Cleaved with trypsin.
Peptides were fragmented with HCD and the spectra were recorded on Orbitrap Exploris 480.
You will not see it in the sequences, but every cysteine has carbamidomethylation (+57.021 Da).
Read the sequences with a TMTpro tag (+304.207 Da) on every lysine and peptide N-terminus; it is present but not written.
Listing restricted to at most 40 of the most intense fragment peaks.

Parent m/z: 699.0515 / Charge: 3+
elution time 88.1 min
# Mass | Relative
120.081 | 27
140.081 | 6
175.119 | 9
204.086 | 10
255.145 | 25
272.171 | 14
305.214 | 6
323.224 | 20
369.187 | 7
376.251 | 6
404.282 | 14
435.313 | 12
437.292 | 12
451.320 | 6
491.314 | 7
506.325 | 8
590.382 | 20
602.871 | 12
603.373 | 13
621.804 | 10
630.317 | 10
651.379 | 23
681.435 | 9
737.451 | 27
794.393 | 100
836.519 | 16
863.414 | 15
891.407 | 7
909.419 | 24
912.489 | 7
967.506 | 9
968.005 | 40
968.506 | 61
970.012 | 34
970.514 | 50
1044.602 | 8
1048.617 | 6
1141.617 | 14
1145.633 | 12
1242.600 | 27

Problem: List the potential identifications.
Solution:
#1 VSVFVPPRDGFFGNPR, high, 99%

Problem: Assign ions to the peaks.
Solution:
175.12: y_1+
272.17: y_2+
369.19: y_6++
794.39: y_7+
909.42: y_8+
630.32: y_11++
404.28: b_1+
491.31: b_2+
590.38: b_3+
737.45: b_4+
836.52: b_5+
651.38: b_9++
912.49: b_14++
255.15: y_2-NH3+
891.41: y_8-H2O+
1242.60: y_11-NH3+
621.80: y_11-NH3++
120.08: immonium F
305.21: whole tag

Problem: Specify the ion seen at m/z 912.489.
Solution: Peak m/z 912.489 -> b_14++: the first 14 residues (VSVFVPPRDGFFGN), charge 2+.